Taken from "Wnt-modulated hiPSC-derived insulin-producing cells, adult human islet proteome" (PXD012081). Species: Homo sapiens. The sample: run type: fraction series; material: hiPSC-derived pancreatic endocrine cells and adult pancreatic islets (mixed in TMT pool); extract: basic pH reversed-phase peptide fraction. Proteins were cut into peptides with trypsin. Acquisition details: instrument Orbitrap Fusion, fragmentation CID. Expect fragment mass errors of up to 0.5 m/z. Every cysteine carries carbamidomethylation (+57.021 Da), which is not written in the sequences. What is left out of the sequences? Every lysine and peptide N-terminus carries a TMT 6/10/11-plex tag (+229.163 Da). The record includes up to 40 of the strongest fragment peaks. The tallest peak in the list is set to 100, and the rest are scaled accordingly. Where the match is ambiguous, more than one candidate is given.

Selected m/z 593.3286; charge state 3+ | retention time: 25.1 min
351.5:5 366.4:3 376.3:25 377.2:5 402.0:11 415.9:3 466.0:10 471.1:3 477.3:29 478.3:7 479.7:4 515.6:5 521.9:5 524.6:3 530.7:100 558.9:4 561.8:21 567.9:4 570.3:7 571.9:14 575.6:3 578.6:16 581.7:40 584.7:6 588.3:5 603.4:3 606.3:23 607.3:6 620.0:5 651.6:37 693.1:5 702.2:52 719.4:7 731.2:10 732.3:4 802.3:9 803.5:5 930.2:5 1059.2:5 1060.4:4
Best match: SSQAQAQELETK
Confidence: 99%
Other candidates: n/a
Formula: C69[13C]8H130N18[15N]2O27; Calculated monoisotopic mass: 1776.9623 Da; Intensity explained: 66%; Backbone bonds with an ion: 7 of 11; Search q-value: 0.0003; Precursor neutral mass: 1776.964 Da; Residues whose order the peaks leave open: S1-A4, Q5-A6
Fragment matches: {"y1 +K": 376.3, "y2 +T": 477.3, "y3 +E": 606.3, "y4 +L": 719.4, "b4": 603.4, "b6 +QA": 802.3, "b6^2": 402.0, "b7 +Q": 930.2, "b7^2": 466.0, "b8^2 +E": 530.7, "b10^2 +LE": 651.6, "b11^2 +T": 702.2, "b5 or y11^2": 731.2, "y1 13C": 377.2, "y2 13C": 478.3, "y3 13C": 607.3}